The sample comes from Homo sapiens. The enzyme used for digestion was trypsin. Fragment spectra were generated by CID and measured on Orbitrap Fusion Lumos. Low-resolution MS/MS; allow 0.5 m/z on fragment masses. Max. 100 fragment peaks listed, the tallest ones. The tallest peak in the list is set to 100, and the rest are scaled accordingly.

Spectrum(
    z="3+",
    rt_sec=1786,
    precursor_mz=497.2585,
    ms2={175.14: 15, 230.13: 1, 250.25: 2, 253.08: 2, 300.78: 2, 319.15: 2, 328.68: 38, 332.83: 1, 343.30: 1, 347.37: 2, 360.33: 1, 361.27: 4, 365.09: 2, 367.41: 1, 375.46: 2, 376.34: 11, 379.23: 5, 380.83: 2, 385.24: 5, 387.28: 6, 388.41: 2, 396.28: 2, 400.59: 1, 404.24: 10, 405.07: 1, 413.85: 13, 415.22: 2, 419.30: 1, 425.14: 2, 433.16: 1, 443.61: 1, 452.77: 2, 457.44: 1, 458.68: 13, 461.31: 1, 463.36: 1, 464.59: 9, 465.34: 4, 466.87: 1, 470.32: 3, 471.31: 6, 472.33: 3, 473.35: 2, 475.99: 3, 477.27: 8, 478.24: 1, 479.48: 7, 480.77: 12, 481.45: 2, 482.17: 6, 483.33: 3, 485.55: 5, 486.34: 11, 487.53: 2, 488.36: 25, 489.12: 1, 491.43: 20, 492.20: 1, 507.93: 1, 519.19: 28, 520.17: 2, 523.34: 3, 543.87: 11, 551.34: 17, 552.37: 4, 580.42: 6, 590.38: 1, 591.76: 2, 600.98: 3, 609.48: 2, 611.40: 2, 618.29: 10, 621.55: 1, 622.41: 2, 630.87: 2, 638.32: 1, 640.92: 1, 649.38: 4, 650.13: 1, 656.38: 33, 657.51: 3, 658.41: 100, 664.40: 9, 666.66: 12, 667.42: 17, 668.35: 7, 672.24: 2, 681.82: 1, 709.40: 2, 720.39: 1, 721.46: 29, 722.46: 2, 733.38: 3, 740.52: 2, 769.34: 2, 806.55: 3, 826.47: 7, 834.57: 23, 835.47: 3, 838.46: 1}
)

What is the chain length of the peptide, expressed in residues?
The peptide has 11 residues.

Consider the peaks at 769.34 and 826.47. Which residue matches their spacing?
Observed 57.13, residue mass 57.02, matched to glycine (G).

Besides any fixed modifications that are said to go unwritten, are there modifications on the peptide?
The answer is yes: a TMT 6/10/11-plex tag on the N-terminus.

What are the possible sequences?
[+229.1629]-SAYLGLHDNDR [0.99]

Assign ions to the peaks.
y1+ at 175.14 | y3+ at 404.24 | y4+ at 519.19 | y5+ at 656.38 | y5++ at 328.68 | y6+ at 769.34 | y6++ at 385.24 | y7+ at 826.47 | y7++ at 413.85 | y8++ at 470.32 | b3+ at 551.34 | b4+ at 664.40 | b5+ at 721.46 | b5++ at 361.27 | b6+ at 834.57 | b7++ at 486.34 | b8++ at 543.87 | b9++ at 600.98 | b10++ at 658.41 | y6-H2O++ at 376.34 | a3+ at 523.34 | p-H2O+++ at 491.43 | y3+ iso1 at 405.07 | y4+ iso1 at 520.17 | b3+ iso1 at 552.37 | y5+ iso1 at 657.51 | b5+ iso1 at 722.46 | b6+ iso1 at 835.47

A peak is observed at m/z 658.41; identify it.
m/z 658.41: b10++, the first 10 residues (SAYLGLHDND), charge 2+.